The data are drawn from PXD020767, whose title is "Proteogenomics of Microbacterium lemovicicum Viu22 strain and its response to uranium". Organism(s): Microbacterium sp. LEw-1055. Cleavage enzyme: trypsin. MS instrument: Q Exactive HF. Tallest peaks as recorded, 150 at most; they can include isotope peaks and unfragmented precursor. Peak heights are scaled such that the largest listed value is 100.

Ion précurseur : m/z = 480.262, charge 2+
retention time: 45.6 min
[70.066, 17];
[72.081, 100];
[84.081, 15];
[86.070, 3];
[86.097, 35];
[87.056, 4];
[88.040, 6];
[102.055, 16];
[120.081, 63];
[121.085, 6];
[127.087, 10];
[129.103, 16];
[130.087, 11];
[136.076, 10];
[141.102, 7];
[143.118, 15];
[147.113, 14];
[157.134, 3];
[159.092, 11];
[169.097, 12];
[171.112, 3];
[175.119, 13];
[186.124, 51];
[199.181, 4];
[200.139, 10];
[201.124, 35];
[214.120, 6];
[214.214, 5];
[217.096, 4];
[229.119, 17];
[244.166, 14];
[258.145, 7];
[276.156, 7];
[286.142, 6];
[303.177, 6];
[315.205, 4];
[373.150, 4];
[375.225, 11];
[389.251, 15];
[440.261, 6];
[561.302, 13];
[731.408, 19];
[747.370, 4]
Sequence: VEGIGDTIR [95%]
Chemical formula: C40H70N12O15; Theoretical neutral mass: 958.5084 Da; Matched intensity: 47%; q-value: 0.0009; Neutral mass: 958.509 Da
Peaks accounted for:
- 72.081: immonium V
- 86.097: immonium L/I
- 88.040: immonium D
- 102.055: immonium E
- 143.118: internal-GI-CO
- 171.112: internal-GI
- 175.119: y1
- 201.124: a2
- 229.119: b2
- 258.145: a3
- 286.142: b3
- 389.251: y3
- 561.302: y5
- 731.408: y7